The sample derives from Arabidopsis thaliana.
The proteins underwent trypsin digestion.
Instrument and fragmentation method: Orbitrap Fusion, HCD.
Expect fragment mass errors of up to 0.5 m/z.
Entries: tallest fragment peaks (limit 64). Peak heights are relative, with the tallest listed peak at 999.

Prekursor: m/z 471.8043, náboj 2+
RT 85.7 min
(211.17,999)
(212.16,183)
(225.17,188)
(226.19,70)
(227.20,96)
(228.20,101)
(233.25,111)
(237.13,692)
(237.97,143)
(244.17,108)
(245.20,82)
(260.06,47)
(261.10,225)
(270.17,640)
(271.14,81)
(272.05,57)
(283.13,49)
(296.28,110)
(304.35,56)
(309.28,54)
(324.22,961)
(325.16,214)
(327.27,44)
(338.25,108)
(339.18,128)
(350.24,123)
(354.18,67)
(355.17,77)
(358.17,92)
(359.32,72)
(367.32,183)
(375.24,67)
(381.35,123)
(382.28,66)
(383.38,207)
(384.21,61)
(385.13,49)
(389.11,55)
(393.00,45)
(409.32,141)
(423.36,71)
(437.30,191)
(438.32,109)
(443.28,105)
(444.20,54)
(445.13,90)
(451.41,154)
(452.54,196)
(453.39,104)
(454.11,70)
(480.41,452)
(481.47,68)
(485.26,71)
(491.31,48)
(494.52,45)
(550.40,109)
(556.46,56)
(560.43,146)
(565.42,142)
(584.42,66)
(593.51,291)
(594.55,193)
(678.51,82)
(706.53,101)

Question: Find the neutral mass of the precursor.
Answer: Result 941.594 Da; calc: (m/z − 1.00728) × 2.

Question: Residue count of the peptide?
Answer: Peptide length = 9 residues.

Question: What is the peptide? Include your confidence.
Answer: GVILPIIFA 95%

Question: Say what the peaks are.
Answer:
y2	237.13
b3	270.17
y3	350.24
b4	383.38
b4 iso1	384.21
b5	480.41
b5 iso1	481.47
y5	560.43
b6	593.51
b7	706.53